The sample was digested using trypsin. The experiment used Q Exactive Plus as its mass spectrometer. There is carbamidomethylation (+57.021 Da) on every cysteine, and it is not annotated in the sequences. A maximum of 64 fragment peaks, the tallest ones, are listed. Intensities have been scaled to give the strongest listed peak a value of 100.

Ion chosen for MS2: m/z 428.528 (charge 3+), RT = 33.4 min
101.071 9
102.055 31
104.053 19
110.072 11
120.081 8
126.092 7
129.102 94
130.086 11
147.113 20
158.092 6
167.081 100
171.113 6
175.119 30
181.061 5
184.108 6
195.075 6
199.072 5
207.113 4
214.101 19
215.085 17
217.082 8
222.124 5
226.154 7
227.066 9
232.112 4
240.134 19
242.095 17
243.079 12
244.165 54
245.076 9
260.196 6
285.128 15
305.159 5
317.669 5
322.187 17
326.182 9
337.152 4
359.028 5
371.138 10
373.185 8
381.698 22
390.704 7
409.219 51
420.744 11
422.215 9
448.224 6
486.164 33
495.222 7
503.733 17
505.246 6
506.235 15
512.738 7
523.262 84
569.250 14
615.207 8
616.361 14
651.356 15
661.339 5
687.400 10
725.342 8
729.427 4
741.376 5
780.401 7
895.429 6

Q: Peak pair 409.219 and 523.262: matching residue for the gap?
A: The match is asparagine (N): gap 114.043, residue mass 114.043.

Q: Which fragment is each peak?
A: y1 175.119, y2 322.187, y3 409.219, y4 523.262, y5 651.356, y5^2 326.182, y6 780.401, y6^2 390.704, y7 895.429, y8^2 512.738, y1-NH3 158.092, y2-NH3 305.159, y4-H2O 505.246, y4-NH3 506.235, y5-NH3^2 317.669, y6-H2O^2 381.698, y8-H2O^2 503.733, y9-H2O^2 569.250, b2-H2O 242.095, b2-NH3 243.079, b3-H2O 371.138, b4-H2O 486.164, b5-H2O 615.207, a1 101.071, a2 232.112, int(ED-CO) 217.082, int(ED-H2O) 227.066, int(ED) 245.076, imm E 102.055, imm M 104.053, imm F 120.081

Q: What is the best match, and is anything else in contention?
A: QMEDEKNSFR
Reliability: confident

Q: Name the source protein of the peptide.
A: Myosin-9 (Myh9, Q8VDD5), residues 1333 to 1342.

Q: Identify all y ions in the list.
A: y1, y2, y3, y4, y5, y6, y7 and y8.

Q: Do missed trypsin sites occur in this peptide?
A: 1; cleavage was missed after K6.

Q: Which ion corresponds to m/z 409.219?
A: m/z 409.219 is due to y3, that is, the last 3 residues (SFR), charge 1+.